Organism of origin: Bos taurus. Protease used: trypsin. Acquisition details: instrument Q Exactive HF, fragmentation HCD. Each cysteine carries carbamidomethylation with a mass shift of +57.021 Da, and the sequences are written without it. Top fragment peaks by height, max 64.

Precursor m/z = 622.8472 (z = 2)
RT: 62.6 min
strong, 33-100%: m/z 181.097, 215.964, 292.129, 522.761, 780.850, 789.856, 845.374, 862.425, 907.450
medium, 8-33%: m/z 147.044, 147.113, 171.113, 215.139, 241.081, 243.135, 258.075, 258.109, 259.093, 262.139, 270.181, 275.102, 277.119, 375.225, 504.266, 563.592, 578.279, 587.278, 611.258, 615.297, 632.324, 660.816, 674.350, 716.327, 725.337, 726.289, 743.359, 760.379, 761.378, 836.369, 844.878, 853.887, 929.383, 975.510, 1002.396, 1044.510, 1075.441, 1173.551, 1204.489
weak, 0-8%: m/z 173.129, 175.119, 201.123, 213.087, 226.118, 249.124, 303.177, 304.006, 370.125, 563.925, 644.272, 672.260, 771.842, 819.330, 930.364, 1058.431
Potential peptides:
  LGVLTSELEQR 90%
Modifications: none | Chemical formula: C53H93N15O19 | Calculated monoisotopic mass: 1243.6772 Da | Error: +2.1 ppm | Share of listed intensity explained: 13% | Source protein: Coiled-coil domain containing 92 (CCDC92, F6RCN0) | Residues: 170-180 | Taxon: Bos taurus | Order not shown by the fragments: L1-G2, E7-E9
Assignments:
171.113 → b2
175.119 → y1
270.181 → b3
303.177 → y2
674.350 → y5
761.378 → y6
862.425 → y7
975.510 → y8